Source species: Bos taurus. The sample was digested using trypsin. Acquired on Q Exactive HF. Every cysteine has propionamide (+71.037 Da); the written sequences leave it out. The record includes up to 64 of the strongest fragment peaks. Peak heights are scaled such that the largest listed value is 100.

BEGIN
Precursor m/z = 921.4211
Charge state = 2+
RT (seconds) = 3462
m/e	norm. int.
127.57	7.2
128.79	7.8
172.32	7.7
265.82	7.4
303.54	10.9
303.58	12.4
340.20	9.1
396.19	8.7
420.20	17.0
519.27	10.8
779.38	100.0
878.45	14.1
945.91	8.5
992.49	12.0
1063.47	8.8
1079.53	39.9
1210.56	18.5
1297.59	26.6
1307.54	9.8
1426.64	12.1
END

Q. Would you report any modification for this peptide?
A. No, none to report.

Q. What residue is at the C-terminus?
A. R (arginine).

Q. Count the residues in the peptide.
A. The peptide is 17 residues long.

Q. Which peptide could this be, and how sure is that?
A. {"VAGGMESMSNVPYVMNR": "firm, 99%"}

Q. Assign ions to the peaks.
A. 420.20 = y3, 519.27 = y4, 779.38 = y6, 878.45 = y7, 992.49 = y8, 1063.47 = b11, 1079.53 = y9, 1210.56 = y10, 1297.59 = y11, 1426.64 = y12

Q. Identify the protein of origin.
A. Acetyl-CoA acetyltransferase, mitochondrial (ACAT1, Q29RZ0), residues 144 to 160.